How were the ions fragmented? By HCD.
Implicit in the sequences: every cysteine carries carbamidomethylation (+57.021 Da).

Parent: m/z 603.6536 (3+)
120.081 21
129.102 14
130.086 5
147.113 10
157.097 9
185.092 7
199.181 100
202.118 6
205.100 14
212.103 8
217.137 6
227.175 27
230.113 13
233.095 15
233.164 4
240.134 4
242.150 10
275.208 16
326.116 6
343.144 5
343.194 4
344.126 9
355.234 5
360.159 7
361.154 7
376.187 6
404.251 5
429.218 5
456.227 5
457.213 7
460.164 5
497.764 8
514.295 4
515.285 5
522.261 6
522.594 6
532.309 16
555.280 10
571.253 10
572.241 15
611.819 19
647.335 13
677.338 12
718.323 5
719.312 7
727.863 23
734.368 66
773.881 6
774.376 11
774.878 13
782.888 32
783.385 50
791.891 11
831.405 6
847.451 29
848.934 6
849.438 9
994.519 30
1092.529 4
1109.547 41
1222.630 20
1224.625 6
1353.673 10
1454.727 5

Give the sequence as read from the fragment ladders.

In neutral form, the 3+ precursor at m/z 603.6536 has a mass of 1807.939 Da.

For the y series, read from the C-terminus and start from water plus a proton (19.018):
y1 147.113: +128.095 = K
y2 275.208: +128.095 = K
y3 404.251: +129.043 = E
y4 532.309: +128.058 = Q
y5 647.335: +115.026 = D
y6 734.368: +87.033 = S
y7 847.451: +113.083 = L/I
y8 994.519: +147.068 = F
y9 1109.547: +115.028 = D
y10 1222.630: +113.083 = L/I
y11 1353.673: +131.043 = M
y12 1454.727: +101.054 = T
From the last y ion to the intact peptide (MH+): 354.22 = an unresolved gap

b ladder, read from the N-terminal end, beginning with a proton (1.007):
b2 227.175: +226.168 = possibly L/I + L/I
b3 355.234: +128.059 = Q

Putting the steps together: [226.168 Da]QTMLDFLSDQEKK. This is not a full sequence. I and L are not distinguished.

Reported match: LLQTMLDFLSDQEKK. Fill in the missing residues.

226.168: LL, 226.168 by calculation
Calculated mass 1807.939 Da; observed 1807.939 Da.

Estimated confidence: 0.99
Assignments: imm(F) = 120.081, y1-H2O+ = 129.102, y1-NH3+ = 130.086, y1+ = 147.113, a2+ = 199.181, int. QT-CO = 202.118, int. TM-CO = 205.100, int. QT-H2O = 212.103, b2+ = 227.175, int. QT = 230.113, int. TM = 233.095, int. LQ = 242.150, y2+ = 275.208, int. QTM-H2O = 343.144, b3+ = 355.234, int. MLD = 360.159, int. QTM = 361.154, int. LDF = 376.187, y3+ = 404.251, int. SDQE = 460.164, y8++ = 497.764, y4-H2O+ = 514.295, y4-NH3+ = 515.285, y4+ = 532.309, y9++ = 555.280, y10++ = 611.819, y5+ = 647.335, y11++ = 677.338, y12++ = 727.863, y6+ = 734.368, y13-H2O++ = 782.888, y13-NH3++ = 783.385, y13++ = 791.891, y7+ = 847.451, y8+ = 994.519, y9-NH3+ = 1092.529, y9+ = 1109.547, y10+ = 1222.630, y11+ = 1353.673, y12+ = 1454.727